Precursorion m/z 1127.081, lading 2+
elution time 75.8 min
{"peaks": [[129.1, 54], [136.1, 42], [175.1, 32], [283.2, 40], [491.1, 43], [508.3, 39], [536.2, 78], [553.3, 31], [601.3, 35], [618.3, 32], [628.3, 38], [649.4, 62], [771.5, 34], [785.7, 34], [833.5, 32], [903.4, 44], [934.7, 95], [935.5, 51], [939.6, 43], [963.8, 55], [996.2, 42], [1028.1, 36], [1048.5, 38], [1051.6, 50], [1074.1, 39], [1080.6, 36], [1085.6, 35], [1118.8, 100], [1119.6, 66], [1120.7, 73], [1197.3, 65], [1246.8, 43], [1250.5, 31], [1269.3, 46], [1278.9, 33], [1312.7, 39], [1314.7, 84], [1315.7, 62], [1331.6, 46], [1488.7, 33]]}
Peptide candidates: {"QGNGPVLVCAPSNIAVDQLTEK": 0.60}
Neutral mass: 2252.147 Da
Annotation:
- y(5), 618.3
- y(8) +AVD, 903.4
- y(12), 1314.7
- y(14) +CA, 1488.7
- b(6), 553.3
- b(10), 939.6
- y(1)-H2O, 129.1
- b(3)-NH3, 283.2
- b(6)-NH3, 536.2
- b(7)-NH3, 649.4
- y(12) M+1, 1315.7

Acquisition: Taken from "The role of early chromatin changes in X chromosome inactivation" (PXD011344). The origin of the sample is Mus musculus. The sample was digested using trypsin. These are HCD spectra acquired on Orbitrap Fusion. Low-resolution MS/MS; allow 0.5 m/z on fragment masses.